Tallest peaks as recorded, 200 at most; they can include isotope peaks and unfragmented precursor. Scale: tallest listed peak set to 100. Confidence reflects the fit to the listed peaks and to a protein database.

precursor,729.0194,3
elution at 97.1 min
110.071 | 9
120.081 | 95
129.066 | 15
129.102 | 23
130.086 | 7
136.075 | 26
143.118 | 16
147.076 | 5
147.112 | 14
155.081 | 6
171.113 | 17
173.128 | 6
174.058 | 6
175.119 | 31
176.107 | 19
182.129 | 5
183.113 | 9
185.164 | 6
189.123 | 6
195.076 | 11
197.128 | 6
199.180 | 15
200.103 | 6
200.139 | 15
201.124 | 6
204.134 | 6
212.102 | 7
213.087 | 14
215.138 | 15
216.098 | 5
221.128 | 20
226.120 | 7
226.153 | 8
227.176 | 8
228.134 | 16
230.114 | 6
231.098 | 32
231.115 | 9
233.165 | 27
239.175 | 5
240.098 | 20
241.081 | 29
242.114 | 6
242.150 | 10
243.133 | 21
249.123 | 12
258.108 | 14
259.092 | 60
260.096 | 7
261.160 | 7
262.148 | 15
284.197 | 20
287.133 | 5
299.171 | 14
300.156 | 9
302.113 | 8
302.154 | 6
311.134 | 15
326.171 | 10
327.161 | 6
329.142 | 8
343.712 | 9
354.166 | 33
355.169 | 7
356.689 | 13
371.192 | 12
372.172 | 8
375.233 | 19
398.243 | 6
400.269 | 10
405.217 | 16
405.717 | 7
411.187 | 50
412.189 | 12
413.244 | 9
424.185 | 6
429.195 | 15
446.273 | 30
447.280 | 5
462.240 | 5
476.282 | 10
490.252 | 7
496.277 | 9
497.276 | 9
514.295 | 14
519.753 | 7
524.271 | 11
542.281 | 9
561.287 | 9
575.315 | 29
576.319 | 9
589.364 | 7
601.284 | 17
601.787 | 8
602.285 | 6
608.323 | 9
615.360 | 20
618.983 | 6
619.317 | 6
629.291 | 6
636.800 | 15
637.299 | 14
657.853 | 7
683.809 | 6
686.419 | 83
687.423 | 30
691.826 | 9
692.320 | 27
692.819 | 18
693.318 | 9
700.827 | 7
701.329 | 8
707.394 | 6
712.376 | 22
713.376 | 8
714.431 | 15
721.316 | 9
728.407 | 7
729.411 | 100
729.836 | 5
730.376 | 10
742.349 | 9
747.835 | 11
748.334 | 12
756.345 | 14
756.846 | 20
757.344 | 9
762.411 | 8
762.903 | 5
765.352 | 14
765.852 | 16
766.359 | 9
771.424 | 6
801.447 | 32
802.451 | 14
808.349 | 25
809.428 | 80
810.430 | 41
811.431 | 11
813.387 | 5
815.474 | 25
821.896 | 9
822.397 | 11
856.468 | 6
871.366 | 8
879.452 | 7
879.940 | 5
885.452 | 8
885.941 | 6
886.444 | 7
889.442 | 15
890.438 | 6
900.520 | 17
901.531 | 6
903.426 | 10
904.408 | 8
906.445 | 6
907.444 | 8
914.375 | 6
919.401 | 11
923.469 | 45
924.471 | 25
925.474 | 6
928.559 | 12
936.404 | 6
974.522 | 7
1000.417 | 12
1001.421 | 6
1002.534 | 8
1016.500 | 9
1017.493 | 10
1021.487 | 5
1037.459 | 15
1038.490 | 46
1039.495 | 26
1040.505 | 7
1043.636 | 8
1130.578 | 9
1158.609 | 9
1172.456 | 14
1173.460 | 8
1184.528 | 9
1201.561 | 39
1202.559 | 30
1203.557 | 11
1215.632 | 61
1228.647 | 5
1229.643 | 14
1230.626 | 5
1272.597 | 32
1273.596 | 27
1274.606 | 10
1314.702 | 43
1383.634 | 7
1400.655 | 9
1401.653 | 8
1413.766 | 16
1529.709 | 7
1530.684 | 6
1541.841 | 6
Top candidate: EELGLIEQAYDNPHEALSR via the M+1 peak - strong
Calculated mass: 2183.0495 Da
Matched intensity: 50%
Bond coverage: 17 of 18
Source protein: Pre-mRNA-processing-splicing factor 8 (Prpf8, Q99PV0)
Residues: 862-880
Fragment ions: 175.119 = y1 | 262.148 = y2 | 375.233 = y3 | 446.273 = y4 | 575.315 = y5 | 712.376 = y6 | 356.689 = y6^2 | 809.428 = y7 | 405.217 = y7^2 | 923.469 = y8 | 462.240 = y8^2 | 1038.490 = y9 | 519.753 = y9^2 | 1201.561 = y10 | 601.284 = y10^2 | 1272.597 = y11 | 636.800 = y11^2 | 1400.655 = y12 | 700.827 = y12^2 | 1529.709 = y13 | 765.352 = y13^2 | 821.896 = y14^2 | 259.092 = b2 | 372.172 = b3 | 429.195 = b4 | 542.281 = b5 | 906.445 = y8-NH3 | 1184.528 = y10-NH3 | 1383.634 = y12-NH3 | 691.826 = y12-H2O^2 | 692.320 = y12-NH3^2 | 756.345 = y13-H2O^2 | 756.846 = y13-NH3^2 | 813.387 = y14-NH3^2 | 241.081 = b2-H2O | 354.166 = b3-H2O | 411.187 = b4-H2O | 524.271 = b5-H2O | 231.098 = a2 | 143.118 = internal LG-CO | 171.113 = internal LG | 173.128 = internal LS-CO | 183.113 = internal LS-H2O | 199.180 = internal LI-CO | 200.103 = internal QA | 201.124 = internal LS | 212.102 = internal NP | 215.138 = internal EL-CO | 227.176 = internal LI | 230.114 = internal EQ-CO | 240.098 = internal EQ-H2O | 243.133 = internal EL | 258.108 = internal EQ | 284.197 = internal LGL | 300.156 = internal ELG | 371.192 = internal IEQ | 110.071 = immonium H | 136.075 = immonium Y | 260.096 = b2 M+1 | 355.169 = b3-H2O M+1 | 405.717 = y7^2 M+1 | 412.189 = b4-H2O M+1 | 447.280 = y4 M+1 | 576.319 = y5 M+1 | 601.787 = y10^2 M+1 | 602.285 = y10^2 M+2 | 637.299 = y11^2 M+1 | 692.819 = y12-NH3^2 M+1 | 693.318 = y12-NH3^2 M+2 | 701.329 = y12^2 M+1 | 713.376 = y6 M+1 | 757.344 = y13-NH3^2 M+1 | 765.852 = y13^2 M+1 | 766.359 = y13^2 M+2 | 810.430 = y7 M+1 | 811.431 = y7 M+2 | 822.397 = y14^2 M+1 | 907.444 = y8-NH3 M+1 | 924.471 = y8 M+1 | 925.474 = y8 M+2 | 1039.495 = y9 M+1 | 1040.505 = y9 M+2 | 1202.559 = y10 M+1 | 1203.557 = y10 M+2 | 1273.596 = y11 M+1 | 1274.606 = y11 M+2 | 1401.653 = y12 M+1

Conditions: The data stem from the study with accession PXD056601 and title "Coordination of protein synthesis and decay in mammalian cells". The origin of the sample is Mus musculus. The protein sample was treated with trypsin for digestion. Acquisition details: instrument Orbitrap Exploris 480, fragmentation HCD.